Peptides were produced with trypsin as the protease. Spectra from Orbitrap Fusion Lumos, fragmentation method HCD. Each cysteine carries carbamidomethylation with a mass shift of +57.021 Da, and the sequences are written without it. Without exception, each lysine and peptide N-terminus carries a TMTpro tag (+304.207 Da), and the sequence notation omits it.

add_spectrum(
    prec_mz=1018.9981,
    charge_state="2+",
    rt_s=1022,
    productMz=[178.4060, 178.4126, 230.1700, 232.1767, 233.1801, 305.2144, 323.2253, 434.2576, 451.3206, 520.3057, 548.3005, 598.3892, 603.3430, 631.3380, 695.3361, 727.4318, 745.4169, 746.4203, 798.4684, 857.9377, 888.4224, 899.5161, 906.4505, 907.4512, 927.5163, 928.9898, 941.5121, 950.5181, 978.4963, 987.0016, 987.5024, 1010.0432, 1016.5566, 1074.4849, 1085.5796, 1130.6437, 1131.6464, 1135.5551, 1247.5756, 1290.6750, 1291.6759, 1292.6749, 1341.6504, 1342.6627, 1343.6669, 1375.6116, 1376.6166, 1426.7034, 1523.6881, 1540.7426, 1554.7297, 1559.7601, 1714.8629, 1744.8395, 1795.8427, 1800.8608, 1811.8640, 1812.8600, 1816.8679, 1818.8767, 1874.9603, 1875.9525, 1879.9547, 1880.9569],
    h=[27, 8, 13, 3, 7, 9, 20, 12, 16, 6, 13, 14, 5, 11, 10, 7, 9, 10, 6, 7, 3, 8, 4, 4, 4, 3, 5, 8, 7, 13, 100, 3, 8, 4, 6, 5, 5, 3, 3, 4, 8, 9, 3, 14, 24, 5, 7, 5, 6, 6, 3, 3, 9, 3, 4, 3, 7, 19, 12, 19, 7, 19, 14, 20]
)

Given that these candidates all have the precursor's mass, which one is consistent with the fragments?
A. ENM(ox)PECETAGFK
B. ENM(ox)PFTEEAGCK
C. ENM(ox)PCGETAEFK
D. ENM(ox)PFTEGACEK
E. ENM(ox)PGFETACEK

Answer: C, ENM(ox)PCGETAEFK. Matched b and y fragment ions: 6 for A, 5 for B, 10 for C, 5 for D and 5 for E.

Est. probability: 99%
Annotation:
305.2144 → cleaved tag
434.2576 → b1
451.3206 → y1
520.3057 → a2
548.3005 → b2
598.3892 → y2
631.3380 → b3-CH4SO
695.3361 → b3
727.4318 → y3
798.4684 → y4
888.4224 → b5-CH4SO
899.5161 → y5
987.0016 → parent-CH4SO(2+)
1074.4849 → b7-CH4SO
1085.5796 → y7
1342.6627 → y9
1375.6116 → b10-CH4SO
1376.6166 → b10-CH4SO M+1